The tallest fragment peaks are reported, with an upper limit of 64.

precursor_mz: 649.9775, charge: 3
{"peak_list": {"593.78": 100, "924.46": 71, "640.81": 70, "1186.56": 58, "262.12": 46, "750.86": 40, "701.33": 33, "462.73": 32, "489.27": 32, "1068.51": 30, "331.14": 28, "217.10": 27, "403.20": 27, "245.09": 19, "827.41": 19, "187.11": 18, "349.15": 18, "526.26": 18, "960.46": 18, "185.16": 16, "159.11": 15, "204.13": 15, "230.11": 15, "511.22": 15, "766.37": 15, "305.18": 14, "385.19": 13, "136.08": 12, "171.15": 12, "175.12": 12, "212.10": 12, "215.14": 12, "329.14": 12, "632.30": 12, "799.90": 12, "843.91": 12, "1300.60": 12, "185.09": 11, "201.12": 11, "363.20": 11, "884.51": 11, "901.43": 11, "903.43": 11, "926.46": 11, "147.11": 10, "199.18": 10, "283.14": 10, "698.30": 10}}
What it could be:
* FNSVVTNPQ(deam)GHYNPSTGK, fairly high
Modified residues: deamidation on Q9 | Theoretical neutral mass: 1946.9123 Da | Error: -0.8 ppm | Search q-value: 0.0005 | Precursor neutral mass: 1946.911 Da
What each peak is:
mz,ion
136.08,imm. Y
147.11,y1
185.09,int(PS)
187.11,y2-NH3
201.12,int(VT)
204.13,y2
212.10,int(NP)
245.09,b2-NH3
262.12,b2
305.18,y3
331.14,b3-H2O
349.15,b3
489.27,y5
593.78,y11++
701.33,y13++
750.86,y14++
766.37,y7
843.91,y16++
903.43,y8
960.46,y9
1186.56,y11
1300.60,y12

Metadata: Sample organism: Mus musculus. Conditions of this sample: material: brain. Proteins were digested with trypsin. Tandem mass spectra were obtained on Q Exactive.